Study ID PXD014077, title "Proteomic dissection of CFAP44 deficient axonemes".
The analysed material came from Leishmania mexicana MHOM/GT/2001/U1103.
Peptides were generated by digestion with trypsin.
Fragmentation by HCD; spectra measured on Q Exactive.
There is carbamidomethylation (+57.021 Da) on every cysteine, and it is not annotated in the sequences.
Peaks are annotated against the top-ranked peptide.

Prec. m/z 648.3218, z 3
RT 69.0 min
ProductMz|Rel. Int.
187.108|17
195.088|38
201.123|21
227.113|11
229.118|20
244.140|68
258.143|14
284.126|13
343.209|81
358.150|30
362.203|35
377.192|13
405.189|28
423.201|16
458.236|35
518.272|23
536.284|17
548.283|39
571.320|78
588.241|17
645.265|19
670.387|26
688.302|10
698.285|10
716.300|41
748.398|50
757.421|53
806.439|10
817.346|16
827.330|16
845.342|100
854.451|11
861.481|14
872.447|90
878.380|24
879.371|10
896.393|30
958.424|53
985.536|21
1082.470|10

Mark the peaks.
ion	m/z
a2	201.12
b2	229.12
a3	258.14
y3	362.20
b4-H2O	405.19
b4	423.20
b5-H2O	518.27
b5	536.28
y4	548.28
y6	748.40
y7	861.48
b8-H2O	878.38
b8-NH3	879.37
b8	896.39
b9	1082.47

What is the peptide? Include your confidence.
1. EVGHLMNDWITVWSQK [99%]

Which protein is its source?
CCR4-NOT transcription complex subunit 1 (LMXM_21_0800, E9AV48), residues 1666 to 1681.